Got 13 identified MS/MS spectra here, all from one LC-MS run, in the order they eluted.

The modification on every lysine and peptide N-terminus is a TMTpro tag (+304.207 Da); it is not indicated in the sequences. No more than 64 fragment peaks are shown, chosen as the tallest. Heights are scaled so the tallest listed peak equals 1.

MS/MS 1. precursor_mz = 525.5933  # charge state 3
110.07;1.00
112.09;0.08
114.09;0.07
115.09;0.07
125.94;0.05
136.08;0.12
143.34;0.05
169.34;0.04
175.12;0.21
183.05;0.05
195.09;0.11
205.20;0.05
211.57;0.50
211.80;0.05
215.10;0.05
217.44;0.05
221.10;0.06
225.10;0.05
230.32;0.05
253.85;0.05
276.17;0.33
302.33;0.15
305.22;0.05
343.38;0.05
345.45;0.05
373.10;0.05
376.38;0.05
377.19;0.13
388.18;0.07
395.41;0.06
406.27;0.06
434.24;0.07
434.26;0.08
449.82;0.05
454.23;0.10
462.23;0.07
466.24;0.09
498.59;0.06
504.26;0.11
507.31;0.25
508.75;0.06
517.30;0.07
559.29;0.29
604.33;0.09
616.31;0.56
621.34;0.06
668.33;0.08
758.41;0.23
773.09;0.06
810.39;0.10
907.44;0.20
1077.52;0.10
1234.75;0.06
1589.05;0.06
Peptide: EM[Oxidation]SPGHGPGETR (0.99)
PTMs: oxidation on M2 | Calculated monoisotopic mass: 1573.7479 Da | Mass error: +6.4 ppm | Matched intensity: 61%
Fragment matches:
* 110.07 = imm(H)
* 616.31 = y6
* 276.17 = y2
* 559.29 = y5
* 758.41 = b5-CH4SO
* 175.12 = y1
* 907.44 = y9
* 377.19 = y7++
* 504.26 = p-CH4SO+++
* 195.09 = internal GH
* 454.23 = y9++
* 810.39 = y8
* 1077.52 = y11-CH4SO
* 604.33 = b3-CH4SO
* 434.26 = b1
* 112.09 = imm(R-NH3)
* 668.33 = b3
* 517.30 = b2-CH4SO
* 462.23 = y4
* 508.75 = b7++
* 406.27 = a1
* 305.22 = whole tag

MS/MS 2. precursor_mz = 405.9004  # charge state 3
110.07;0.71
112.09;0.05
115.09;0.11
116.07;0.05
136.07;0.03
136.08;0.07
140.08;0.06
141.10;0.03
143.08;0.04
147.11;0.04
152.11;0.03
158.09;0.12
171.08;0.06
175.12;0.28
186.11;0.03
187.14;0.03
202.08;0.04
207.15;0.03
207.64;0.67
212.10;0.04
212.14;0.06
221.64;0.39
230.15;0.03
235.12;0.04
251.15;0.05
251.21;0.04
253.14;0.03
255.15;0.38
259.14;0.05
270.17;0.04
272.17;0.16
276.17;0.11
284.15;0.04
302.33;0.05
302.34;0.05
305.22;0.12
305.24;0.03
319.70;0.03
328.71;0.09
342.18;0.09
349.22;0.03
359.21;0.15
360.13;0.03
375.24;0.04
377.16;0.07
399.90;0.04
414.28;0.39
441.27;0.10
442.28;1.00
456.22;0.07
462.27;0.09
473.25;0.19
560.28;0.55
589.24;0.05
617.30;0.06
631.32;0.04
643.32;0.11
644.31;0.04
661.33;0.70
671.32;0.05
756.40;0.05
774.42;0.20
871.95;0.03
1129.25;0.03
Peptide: HLTSNSPR (0.99)
PTMs: only the fixed ones | Calculated monoisotopic mass: 1214.6692 Da | Mass error: +8.3 ppm | Matched intensity: 70%
Fragment matches:
* 442.28 = b1
* 110.07 = imm(H)
* 661.33 = y6
* 560.28 = y5
* 221.64 = b1++
* 414.28 = a1
* 255.15 = y2-NH3
* 175.12 = y1
* 774.42 = y7
* 473.25 = y4
* 272.17 = y2
* 359.21 = y3
* 158.09 = y1-NH3
* 305.22 = whole tag
* 643.32 = y6-H2O
* 342.18 = y3-NH3
* 328.71 = b3++
* 456.22 = y4-NH3
* 112.09 = imm(R-NH3)
* 756.40 = y7-H2O
* 399.90 = p-H2O+++
* 202.08 = internal SN
* 644.31 = y6-NH3
* 319.70 = b3-H2O++

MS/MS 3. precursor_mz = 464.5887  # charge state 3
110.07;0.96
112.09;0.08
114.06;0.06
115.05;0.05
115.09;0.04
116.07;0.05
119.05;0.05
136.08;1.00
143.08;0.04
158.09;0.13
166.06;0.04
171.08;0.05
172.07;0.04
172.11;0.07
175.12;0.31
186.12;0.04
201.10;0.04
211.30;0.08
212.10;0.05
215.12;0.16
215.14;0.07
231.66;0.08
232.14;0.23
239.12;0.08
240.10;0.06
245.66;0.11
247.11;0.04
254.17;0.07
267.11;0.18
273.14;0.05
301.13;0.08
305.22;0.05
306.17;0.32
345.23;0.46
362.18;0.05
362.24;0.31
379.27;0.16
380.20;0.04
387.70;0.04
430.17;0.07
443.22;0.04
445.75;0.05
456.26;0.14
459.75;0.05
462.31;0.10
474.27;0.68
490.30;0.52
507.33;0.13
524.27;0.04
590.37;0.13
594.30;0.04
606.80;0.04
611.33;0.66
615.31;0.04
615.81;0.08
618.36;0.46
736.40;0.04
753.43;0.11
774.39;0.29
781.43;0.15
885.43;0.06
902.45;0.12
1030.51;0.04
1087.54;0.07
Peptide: GQQYHEIGR (0.99)
PTMs: only the fixed ones | Calculated monoisotopic mass: 1390.7278 Da | Mass error: +11.8 ppm | Matched intensity: 72%
Fragment matches:
* 136.08 = imm(Y)
* 110.07 = imm(H)
* 474.27 = y4
* 611.33 = y5
* 618.36 = b3
* 345.23 = y3
* 306.17 = y5++
* 175.12 = y1
* 774.39 = y6
* 232.14 = y2
* 267.11 = internal HE
* 215.12 = y2-NH3
* 781.43 = b4
* 456.26 = y4-H2O
* 158.09 = y1-NH3
* 590.37 = a3
* 902.45 = y7
* 301.13 = internal YH
* 239.12 = internal HE-CO
* 112.09 = imm(R-NH3)
* 430.17 = internal YHE
* 885.43 = y7-NH3
* 362.18 = internal HEI-H2O
* 273.14 = internal YH-CO
* 459.75 = b5++
* 443.22 = y7-NH3++
* 524.27 = b6++
* 1030.51 = y8
* 387.70 = y6++
* 594.30 = y5-NH3
* 380.20 = internal HEI

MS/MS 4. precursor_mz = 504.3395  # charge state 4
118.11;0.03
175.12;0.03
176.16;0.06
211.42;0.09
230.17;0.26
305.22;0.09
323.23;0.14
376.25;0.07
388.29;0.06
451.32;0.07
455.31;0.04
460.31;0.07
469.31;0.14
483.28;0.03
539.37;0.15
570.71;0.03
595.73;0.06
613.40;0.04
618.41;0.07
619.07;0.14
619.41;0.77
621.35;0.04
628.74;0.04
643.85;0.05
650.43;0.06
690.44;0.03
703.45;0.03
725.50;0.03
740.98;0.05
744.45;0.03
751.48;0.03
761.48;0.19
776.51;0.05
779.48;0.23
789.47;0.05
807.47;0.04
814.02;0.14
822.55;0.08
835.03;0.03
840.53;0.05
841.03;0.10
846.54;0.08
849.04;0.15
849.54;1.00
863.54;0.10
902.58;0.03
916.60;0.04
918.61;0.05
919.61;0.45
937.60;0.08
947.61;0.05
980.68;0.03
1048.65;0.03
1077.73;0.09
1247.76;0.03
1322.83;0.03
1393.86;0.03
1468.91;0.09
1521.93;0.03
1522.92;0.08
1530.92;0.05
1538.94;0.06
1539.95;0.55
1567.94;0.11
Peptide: AKEPPKK (0.90)
PTMs: only the fixed ones | Calculated monoisotopic mass: 2013.3093 Da | Mass error: +9.7 ppm | Matched intensity: 10%
Fragment matches:
* 539.37 = y4++
* 469.31 = b3++
* 1077.73 = y4
* 305.22 = whole tag
* 937.60 = b3
* 451.32 = y1
* 376.25 = b1
* 980.68 = y3

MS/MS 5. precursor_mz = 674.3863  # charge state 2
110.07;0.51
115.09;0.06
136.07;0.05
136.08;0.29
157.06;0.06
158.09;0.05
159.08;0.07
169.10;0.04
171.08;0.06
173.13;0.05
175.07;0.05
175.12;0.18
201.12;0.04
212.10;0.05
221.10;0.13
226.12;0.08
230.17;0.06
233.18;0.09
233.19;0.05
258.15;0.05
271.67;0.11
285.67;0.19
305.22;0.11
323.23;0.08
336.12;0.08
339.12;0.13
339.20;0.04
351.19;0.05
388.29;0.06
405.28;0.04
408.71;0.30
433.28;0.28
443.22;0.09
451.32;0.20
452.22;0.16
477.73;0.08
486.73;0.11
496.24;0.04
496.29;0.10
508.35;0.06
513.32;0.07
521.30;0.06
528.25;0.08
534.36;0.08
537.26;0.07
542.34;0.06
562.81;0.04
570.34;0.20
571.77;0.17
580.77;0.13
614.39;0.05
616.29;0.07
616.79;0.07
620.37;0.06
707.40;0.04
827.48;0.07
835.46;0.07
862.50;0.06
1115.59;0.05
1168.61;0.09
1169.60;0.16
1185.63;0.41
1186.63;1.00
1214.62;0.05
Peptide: SEVSQPQLR (0.90)
PTMs: only the fixed ones | Calculated monoisotopic mass: 1346.7479 Da | Mass error: +7.5 ppm | Matched intensity: 10%
Fragment matches:
* 175.12 = y1
* 305.22 = whole tag
* 496.29 = y4-NH3
* 513.32 = y4
* 835.46 = b5
* 827.48 = y7
* 521.30 = b2
* 620.37 = b3
* 158.09 = y1-NH3
* 707.40 = b4

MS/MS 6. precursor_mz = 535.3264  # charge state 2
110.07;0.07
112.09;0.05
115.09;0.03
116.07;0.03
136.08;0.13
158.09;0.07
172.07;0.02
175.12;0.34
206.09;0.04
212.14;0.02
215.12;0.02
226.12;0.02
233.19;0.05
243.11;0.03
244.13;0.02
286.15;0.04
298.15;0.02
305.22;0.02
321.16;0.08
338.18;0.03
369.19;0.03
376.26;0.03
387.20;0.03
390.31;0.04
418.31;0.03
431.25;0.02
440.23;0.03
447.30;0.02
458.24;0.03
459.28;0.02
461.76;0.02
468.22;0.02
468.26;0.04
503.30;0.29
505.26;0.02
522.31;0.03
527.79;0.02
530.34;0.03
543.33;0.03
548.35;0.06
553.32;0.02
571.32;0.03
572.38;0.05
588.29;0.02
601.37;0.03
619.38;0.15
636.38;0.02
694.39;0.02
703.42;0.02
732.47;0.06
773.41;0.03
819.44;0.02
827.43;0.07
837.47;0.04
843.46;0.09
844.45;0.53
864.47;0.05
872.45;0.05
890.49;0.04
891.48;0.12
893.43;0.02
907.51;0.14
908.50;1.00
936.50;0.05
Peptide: AATAIYR (0.95)
PTMs: only the fixed ones | Calculated monoisotopic mass: 1068.6252 Da | Mass error: +12.2 ppm | Matched intensity: 25%
Fragment matches:
* 175.12 = y1
* 619.38 = b4
* 136.08 = imm(Y)
* 321.16 = y2-NH3
* 158.09 = y1-NH3
* 548.35 = b3
* 732.47 = b5
* 112.09 = imm(R-NH3)
* 376.26 = b1
* 601.37 = b4-H2O
* 338.18 = y2
* 530.34 = b3-H2O
* 522.31 = y4
* 447.30 = b2
* 226.12 = internal ATA-H2O
* 244.13 = internal ATA
* 694.39 = y6

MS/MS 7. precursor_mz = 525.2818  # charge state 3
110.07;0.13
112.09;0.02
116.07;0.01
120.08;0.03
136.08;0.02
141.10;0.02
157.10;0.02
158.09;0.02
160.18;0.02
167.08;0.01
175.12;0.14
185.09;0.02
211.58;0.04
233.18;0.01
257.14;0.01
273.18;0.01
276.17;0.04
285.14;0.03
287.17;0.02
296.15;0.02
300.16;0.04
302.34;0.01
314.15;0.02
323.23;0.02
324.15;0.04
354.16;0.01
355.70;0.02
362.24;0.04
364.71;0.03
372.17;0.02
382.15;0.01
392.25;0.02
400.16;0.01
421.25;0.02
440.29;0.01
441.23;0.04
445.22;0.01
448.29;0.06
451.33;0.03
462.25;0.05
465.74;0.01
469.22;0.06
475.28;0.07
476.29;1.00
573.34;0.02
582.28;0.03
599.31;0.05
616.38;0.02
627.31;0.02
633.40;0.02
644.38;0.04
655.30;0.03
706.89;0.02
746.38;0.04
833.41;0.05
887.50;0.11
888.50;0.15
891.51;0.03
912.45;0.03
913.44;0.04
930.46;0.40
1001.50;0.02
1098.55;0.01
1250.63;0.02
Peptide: GNPAPSFHWTR (0.99)
PTMs: only the fixed ones | Calculated monoisotopic mass: 1572.8122 Da | Mass error: +7.2 ppm | Matched intensity: 72%
Fragment matches:
* 476.29 = b2
* 930.46 = y7
* 175.12 = y1
* 110.07 = imm(H)
* 469.22 = internal PSFH
* 462.25 = y3
* 833.41 = y6
* 599.31 = y4
* 644.38 = b4
* 324.15 = internal HW
* 913.44 = y7-NH3
* 276.17 = y2
* 746.38 = y5
* 300.16 = y4++
* 912.45 = y7-H2O
* 120.08 = imm(F)
* 285.14 = internal FH
* 655.30 = internal PSFHW
* 582.28 = y4-NH3
* 112.09 = imm(R-NH3)
* 372.17 = internal SFH
* 1001.50 = y8
* 296.15 = internal HW-CO
* 157.10 = internal PS-CO
* 185.09 = internal PS
* 573.34 = b3
* 158.09 = y1-NH3
* 1098.55 = y9
* 257.14 = internal FH-CO
* 167.08 = internal PS-H2O
* 465.74 = y7++
* 445.22 = y3-NH3
* 354.16 = internal SFH-H2O

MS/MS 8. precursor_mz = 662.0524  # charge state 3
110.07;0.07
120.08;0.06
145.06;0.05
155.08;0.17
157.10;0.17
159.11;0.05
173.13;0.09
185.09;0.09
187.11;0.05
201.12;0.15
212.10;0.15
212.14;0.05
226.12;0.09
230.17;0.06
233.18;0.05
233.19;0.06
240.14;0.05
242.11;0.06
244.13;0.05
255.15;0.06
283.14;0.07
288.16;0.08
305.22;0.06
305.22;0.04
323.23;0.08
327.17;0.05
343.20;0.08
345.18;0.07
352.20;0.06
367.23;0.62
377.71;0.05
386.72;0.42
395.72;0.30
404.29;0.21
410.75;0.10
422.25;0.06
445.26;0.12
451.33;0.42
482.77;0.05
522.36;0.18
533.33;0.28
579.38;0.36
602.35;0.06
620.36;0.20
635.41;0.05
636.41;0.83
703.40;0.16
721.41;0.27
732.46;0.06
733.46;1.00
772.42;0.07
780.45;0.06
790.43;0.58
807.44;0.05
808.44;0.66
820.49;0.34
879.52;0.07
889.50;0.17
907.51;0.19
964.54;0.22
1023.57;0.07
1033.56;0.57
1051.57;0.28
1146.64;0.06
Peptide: VESTSVGSISPGGAK (0.99)
PTMs: only the fixed ones | Calculated monoisotopic mass: 1983.1134 Da | Mass error: +11.1 ppm | Matched intensity: 83%
Fragment matches:
* 733.46 = y5
* 636.41 = y4
* 808.44 = b5
* 367.23 = y5++
* 790.43 = b5-H2O
* 1033.56 = b8-H2O
* 451.33 = y1
* 579.38 = y3
* 820.49 = y6
* 1051.57 = b8
* 533.33 = b2
* 721.41 = b4
* 964.54 = b7
* 404.29 = b1
* 620.36 = b3
* 907.51 = b6
* 522.36 = y2
* 157.10 = internal VG
* 889.50 = b6-H2O
* 155.08 = internal PG
* 703.40 = b4-H2O
* 201.12 = internal SI
* 212.10 = internal PGG
* 410.75 = y6++
* 226.12 = internal SVG-H2O
* 173.13 = internal SI-CO
* 185.09 = internal SP
* 288.16 = internal TSV
* 879.52 = a6
* 1023.57 = a8
* 345.18 = internal TSVG
* 283.14 = internal PGGA
* 602.35 = b3-H2O
* 1146.64 = b9-H2O
* 780.45 = a5
* 242.11 = internal SPG
* 305.22 = whole tag
* 187.11 = internal SV
* 159.11 = internal SV-CO
* 244.13 = internal SVG
* 145.06 = internal GS

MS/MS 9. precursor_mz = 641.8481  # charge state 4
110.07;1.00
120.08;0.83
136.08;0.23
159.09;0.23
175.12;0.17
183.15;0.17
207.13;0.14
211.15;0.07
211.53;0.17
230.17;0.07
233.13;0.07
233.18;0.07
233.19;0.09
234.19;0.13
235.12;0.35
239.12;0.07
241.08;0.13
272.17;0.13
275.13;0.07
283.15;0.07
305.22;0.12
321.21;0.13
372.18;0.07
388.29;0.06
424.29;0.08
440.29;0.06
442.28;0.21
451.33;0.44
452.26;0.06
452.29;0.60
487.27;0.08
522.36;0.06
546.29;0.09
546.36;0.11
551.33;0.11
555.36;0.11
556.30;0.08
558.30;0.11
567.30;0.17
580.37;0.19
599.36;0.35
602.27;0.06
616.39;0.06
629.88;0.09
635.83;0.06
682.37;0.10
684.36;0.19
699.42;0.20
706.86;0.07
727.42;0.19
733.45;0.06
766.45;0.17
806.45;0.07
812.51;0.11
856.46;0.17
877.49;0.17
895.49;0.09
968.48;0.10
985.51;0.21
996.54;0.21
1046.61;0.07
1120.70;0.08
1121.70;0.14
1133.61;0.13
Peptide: FFQEEVIPHHTEWEK (0.99)
PTMs: only the fixed ones | Calculated monoisotopic mass: 2563.3357 Da | Mass error: +10.8 ppm | Matched intensity: 67%
Fragment matches:
* 110.07 = imm(H)
* 120.08 = imm(F)
* 452.29 = b1
* 451.33 = y1
* 235.12 = internal PH
* 599.36 = b2
* 159.09 = imm(W)
* 985.51 = b5
* 996.54 = y5
* 699.42 = a3
* 727.42 = b3
* 580.37 = y2
* 684.36 = y8++
* 877.49 = y4-H2O
* 856.46 = b4
* 183.15 = internal IP-CO
* 567.30 = y6++
* 766.45 = y3
* 207.13 = internal PH-CO
* 1133.61 = y6
* 558.30 = y6-H2O++
* 968.48 = b5-NH3
* 895.49 = y4
* 424.29 = a1
* 211.15 = internal IP
* 372.18 = internal PHH
* 275.13 = internal HH
* 239.12 = internal HT
* 602.27 = internal PHHTE
* 635.83 = y7++

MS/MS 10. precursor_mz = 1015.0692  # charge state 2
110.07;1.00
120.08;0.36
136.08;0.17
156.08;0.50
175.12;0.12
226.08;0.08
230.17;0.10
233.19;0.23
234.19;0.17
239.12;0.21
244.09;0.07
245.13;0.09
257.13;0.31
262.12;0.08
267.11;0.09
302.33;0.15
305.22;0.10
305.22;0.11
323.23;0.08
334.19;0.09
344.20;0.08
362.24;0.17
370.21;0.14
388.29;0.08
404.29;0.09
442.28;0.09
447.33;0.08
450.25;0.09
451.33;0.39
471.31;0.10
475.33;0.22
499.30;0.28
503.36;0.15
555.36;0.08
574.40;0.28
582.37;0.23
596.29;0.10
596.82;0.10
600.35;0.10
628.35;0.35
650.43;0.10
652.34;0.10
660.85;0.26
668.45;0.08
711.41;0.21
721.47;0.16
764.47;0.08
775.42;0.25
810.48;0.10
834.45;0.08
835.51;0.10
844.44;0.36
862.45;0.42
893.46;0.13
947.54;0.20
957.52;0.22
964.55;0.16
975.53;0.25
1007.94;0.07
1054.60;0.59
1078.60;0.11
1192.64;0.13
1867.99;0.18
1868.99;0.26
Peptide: GHEFSIPFVEMK (0.99)
PTMs: only the fixed ones | Calculated monoisotopic mass: 2028.1000 Da | Mass error: +11.8 ppm | Matched intensity: 52%
Fragment matches:
* 110.07 = imm(H)
* 1054.60 = y6
* 862.45 = b5
* 451.33 = y1
* 844.44 = b5-H2O
* 120.08 = imm(F)
* 628.35 = b3
* 499.30 = b2
* 775.42 = b4
* 975.53 = b6
* 582.37 = y2
* 957.52 = b6-H2O
* 239.12 = internal HE-CO
* 711.41 = y3
* 947.54 = a6
* 362.24 = b1
* 305.22 = whole tag
* 810.48 = y4
* 600.35 = a3
* 471.31 = a2
* 245.13 = internal PF
* 267.11 = internal HE
* 344.20 = internal PFV
* 834.45 = y11++

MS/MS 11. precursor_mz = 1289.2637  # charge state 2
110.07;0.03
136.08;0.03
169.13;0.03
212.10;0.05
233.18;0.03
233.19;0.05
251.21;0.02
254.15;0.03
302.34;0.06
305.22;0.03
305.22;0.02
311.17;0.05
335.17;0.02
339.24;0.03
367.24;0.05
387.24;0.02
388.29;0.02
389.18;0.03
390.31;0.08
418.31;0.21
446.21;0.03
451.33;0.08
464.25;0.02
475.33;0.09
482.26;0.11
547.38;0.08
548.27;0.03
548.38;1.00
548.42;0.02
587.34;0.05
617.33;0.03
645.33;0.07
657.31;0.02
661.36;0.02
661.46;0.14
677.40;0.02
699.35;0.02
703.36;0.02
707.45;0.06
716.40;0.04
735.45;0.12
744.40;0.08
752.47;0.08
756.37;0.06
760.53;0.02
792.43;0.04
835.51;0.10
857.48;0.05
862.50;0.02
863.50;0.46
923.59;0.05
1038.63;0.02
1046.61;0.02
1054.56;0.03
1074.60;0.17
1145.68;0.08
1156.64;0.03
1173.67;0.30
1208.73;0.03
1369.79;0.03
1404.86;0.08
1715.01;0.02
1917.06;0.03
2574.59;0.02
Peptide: IGPYQPNVPVGIDYVIPK (0.99)
PTMs: only the fixed ones | Calculated monoisotopic mass: 2576.4863 Da | Mass error: +10.3 ppm | Matched intensity: 80%
Fragment matches:
* 548.38 = y2
* 863.50 = b5
* 1173.67 = b8
* 418.31 = b1
* 1074.60 = b7
* 661.46 = y3
* 735.45 = b4
* 482.26 = internal PVGID
* 835.51 = a5
* 475.33 = b2
* 390.31 = a1
* 451.33 = y1
* 1145.68 = a8
* 752.47 = y11++
* 1404.86 = y10
* 645.33 = internal PVGIDY
* 707.45 = a4
* 923.59 = y5
* 367.24 = internal PVGI
* 311.17 = internal PNV
* 212.10 = internal PN
* 254.15 = internal PVG
* 1369.79 = b10
* 446.21 = internal GPYQ
* 1156.64 = b8-NH3
* 389.18 = internal PYQ
* 136.08 = imm(Y)
* 305.22 = whole tag
* 1208.73 = y8
* 1917.06 = b15
* 699.35 = internal PYQPNV
* 1038.63 = y6
* 1715.01 = y13
* 760.53 = y4
* 1046.61 = a7

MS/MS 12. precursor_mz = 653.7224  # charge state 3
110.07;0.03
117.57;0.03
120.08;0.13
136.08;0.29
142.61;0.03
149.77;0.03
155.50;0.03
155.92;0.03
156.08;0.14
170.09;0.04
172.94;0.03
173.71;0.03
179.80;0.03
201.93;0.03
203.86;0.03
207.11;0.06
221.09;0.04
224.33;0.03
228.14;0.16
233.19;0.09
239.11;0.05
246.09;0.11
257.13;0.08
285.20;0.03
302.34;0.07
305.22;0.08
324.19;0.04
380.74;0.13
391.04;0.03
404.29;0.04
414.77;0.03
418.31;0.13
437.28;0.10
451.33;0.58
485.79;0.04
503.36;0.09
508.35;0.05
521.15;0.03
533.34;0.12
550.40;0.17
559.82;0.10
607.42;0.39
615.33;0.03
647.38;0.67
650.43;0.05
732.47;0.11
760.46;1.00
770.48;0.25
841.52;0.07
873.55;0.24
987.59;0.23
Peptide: LDNLLNMAYGVK (0.99)
PTMs: only the fixed ones | Calculated monoisotopic mass: 1958.1156 Da | Mass error: +15.2 ppm | Matched intensity: 70%
Fragment matches:
* 760.46 = b4
* 647.38 = b3
* 451.33 = y1
* 607.42 = y3
* 136.08 = imm(Y)
* 770.48 = y4
* 873.55 = b5
* 987.59 = b6
* 550.40 = y2
* 228.14 = internal NL
* 418.31 = b1
* 533.34 = b2
* 732.47 = a4
* 246.09 = internal NM
* 841.52 = y5
* 221.09 = internal YG

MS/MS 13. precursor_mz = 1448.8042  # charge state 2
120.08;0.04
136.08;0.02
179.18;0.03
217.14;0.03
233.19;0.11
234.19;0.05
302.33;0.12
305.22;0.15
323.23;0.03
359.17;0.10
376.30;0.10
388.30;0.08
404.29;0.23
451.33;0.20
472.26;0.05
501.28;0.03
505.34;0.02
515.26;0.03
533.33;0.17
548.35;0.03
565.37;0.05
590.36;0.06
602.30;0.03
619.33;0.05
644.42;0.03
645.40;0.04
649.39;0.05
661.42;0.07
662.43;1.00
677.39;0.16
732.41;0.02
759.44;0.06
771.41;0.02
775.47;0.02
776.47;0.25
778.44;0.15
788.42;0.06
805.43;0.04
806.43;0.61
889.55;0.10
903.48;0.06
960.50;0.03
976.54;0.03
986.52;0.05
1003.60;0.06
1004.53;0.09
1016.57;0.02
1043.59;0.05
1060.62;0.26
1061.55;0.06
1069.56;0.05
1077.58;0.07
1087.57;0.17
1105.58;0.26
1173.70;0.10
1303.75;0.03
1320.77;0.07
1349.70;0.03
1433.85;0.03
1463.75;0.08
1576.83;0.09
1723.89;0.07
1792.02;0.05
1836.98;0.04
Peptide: VEGSEPTTPFNLFIGNLNPNK (0.99)
PTMs: only the fixed ones | Calculated monoisotopic mass: 2895.5628 Da | Mass error: +10.7 ppm | Matched intensity: 84%
Fragment matches:
* 662.43 = y3
* 806.43 = b5
* 1060.62 = y7
* 1105.58 = b8
* 776.47 = y4
* 404.29 = b1
* 451.33 = y1
* 533.33 = b2
* 1087.57 = b8-H2O
* 677.39 = b4
* 778.44 = a5
* 889.55 = y5
* 1173.70 = y8
* 359.17 = internal PFN
* 376.30 = a1
* 1004.53 = b7
* 1576.83 = b12
* 1463.75 = b11
* 1320.77 = y9
* 1723.89 = b13
* 1077.58 = a8
* 788.42 = b5-H2O
* 903.48 = b6
* 759.44 = y4-NH3
* 1003.60 = y6
* 590.36 = b3
* 565.37 = y2
* 1043.59 = y7-NH3
* 472.26 = internal PFNL
* 986.52 = b7-H2O
* 619.33 = internal PFNLF
* 649.39 = a4
* 1792.02 = y13
* 645.40 = y3-NH3
* 1836.98 = b14
* 120.08 = imm(F)
* 1349.70 = b10
* 548.35 = y2-NH3
* 644.42 = y3-H2O
* 976.54 = a7
* 1433.85 = y10
* 1303.75 = y9-NH3
* 505.34 = a2
* 732.41 = internal PFNLFI

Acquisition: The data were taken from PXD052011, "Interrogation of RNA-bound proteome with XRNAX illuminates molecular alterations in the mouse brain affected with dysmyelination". Species sampled: Mus musculus. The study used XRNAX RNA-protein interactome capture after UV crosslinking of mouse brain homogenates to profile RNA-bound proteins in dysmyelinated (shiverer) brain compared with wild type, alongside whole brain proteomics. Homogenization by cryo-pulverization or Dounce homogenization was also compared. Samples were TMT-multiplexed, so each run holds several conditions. Trizol phase separation; XRNAX interphase extraction after 254 nm UV crosslinking, silica purification, RNase A; trypsin digestion, on-column TMT labelling, high-pH fractionation; nano-LC PepMap C18, Q Exactive HF-X, HCD, data-dependent acquisition. Experimental condition: material: whole brain. enzyme=trypsin. Tandem mass spectra were obtained on Q Exactive HF-X by means of HCD fragmentation.